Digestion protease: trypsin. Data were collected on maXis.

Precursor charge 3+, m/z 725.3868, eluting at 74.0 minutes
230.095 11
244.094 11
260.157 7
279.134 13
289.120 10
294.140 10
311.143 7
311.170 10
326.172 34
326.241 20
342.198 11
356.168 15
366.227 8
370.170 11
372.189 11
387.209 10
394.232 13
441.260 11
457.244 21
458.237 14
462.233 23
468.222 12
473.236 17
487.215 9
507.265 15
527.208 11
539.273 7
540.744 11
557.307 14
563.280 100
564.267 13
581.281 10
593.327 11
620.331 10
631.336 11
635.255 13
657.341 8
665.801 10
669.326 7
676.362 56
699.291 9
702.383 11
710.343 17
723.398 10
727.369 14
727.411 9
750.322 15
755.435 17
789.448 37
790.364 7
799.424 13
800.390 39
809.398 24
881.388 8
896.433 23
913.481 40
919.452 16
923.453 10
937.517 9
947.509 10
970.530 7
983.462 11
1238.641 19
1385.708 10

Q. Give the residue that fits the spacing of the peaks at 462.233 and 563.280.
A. The gap comes to 101.047. The residue that fits is threonine (T), residue mass 101.048.

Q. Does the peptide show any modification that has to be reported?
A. No, there is none to report.

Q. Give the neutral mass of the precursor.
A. It is 2173.139 Da, since (m/z − 1.00728) × 3 gives that value.

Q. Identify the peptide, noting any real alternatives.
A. NPVFVENLPVEFILTTDAR (prob. 99%)

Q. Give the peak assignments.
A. 462.233 -> y4+ | 563.280 -> y5+ | 676.362 -> y6+ | 789.448 -> y7+ | 631.336 -> y11++ | 311.170 -> b3+ | 458.237 -> b4+ | 557.307 -> b5+ | 800.390 -> b7+ | 913.481 -> b8+ | 1238.641 -> b11+ | 1385.708 -> b12+ | 294.140 -> b3-NH3+ | 669.326 -> b6-NH3+ | 896.433 -> b8-NH3+ | 244.094 -> internal-EN | 326.172 -> internal-PVE | 473.236 -> internal-PVEF

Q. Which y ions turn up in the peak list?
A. y4, y5, y6, y7 and y11.

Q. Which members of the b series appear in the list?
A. b3, b4, b5, b7, b8, b11 and b12.

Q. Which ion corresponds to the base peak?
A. Ion: y5+. m/z: 563.280. Corresponds to the last 5 residues (TTDAR), charge 1+.

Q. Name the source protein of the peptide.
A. Trafficking protein particle complex II-specific subunit 130 homolog (TRS130, F4K0C4), residues 53 to 71; it is shared, with other genes numbering 3.